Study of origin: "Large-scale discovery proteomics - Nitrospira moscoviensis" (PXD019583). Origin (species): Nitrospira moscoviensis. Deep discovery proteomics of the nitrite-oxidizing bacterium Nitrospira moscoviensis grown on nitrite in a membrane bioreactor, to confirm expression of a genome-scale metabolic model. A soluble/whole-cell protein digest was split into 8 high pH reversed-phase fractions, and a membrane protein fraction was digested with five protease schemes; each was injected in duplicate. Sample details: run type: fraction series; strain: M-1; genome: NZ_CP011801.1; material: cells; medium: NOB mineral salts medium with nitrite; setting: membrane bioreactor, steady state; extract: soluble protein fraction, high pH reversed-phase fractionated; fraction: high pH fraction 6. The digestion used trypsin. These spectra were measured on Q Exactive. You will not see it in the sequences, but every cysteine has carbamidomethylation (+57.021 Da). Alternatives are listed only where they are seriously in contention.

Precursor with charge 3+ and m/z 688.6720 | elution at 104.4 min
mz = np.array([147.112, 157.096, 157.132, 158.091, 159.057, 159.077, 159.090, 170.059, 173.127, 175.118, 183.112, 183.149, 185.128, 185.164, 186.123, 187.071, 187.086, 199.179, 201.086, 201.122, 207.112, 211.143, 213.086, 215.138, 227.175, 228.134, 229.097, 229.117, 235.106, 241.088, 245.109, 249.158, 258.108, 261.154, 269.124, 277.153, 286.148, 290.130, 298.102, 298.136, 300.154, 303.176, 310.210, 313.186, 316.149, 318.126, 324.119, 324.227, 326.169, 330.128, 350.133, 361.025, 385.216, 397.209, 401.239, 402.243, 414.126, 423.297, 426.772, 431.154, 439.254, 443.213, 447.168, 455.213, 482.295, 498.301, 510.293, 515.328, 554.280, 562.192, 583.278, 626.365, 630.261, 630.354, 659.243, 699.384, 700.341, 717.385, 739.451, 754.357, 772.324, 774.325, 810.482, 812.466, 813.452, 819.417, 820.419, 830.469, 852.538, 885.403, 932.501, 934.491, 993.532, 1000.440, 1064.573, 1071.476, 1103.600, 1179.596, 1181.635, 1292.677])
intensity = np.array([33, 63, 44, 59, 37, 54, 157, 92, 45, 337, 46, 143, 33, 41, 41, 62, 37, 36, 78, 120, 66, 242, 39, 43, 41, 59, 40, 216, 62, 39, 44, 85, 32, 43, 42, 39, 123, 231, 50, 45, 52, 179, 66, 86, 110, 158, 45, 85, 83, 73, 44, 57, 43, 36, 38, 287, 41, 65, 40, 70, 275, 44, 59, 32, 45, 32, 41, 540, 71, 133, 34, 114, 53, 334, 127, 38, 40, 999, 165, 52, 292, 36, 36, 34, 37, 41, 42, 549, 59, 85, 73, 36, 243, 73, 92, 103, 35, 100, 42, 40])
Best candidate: MWEDPLLDAYLSDIVQR
Estimated confidence: near certain
Alternative assignments: none
Monoisotopic mass: 2063.0034 Da
Matched intensity: 75%
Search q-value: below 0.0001
Source protein: Peptidase M48 domain-containing protein (NITMOv2_1069, A0A0K2G986)
Location: 78-94
Protein's organism: Nitrospira moscoviensis
Measured neutral mass: 2062.994 Da
Fragment annotation:
- 717.385: y6
- 830.469: y7
- 515.328: y4
- 175.118: y1
- 630.354: y5
- 772.324: b6
- 402.243: y3
- 439.254: internal-DPLL
- 993.532: y8
- 211.143: internal-PL
- 290.130: a2
- 229.117: internal-LD
- 303.176: y2
- 318.126: b2
- 159.090: Imm-W
- 183.149: internal-PL-CO
- 562.192: b4
- 659.243: b5
- 286.148: y2-NH3
- 201.122: internal-LS
- 316.149: internal-LSD
- 1071.476: b9
- 1179.596: y10
- 1064.573: y9
- 324.227: internal-PLL
- 249.158: internal-YL-CO
- 326.169: internal-DPL
- 1000.440: b8
- 431.154: internal-WED
- 207.112: internal-AY-CO
- 187.071: internal-DA
- 235.106: internal-AY
- 228.134: internal-VQ
- 158.091: y1-NH3
- 447.168: b3
- 159.077: internal-DA-CO
- 300.154: internal-LDA
- 183.112: internal-LS-H2O
- 173.127: internal-LS-CO
- 298.136: internal-LSD-H2O
- 350.133: internal-DAY
- 385.216: y3-NH3
- 510.293: internal-PLLDA
- 227.175: internal-LL
- 1292.677: y11
- 277.153: internal-YL
- 213.086: internal-DP
- 199.179: internal-LL-CO
- 812.466: y7-H2O
- 498.301: y4-NH3
- 455.213: internal-EDPL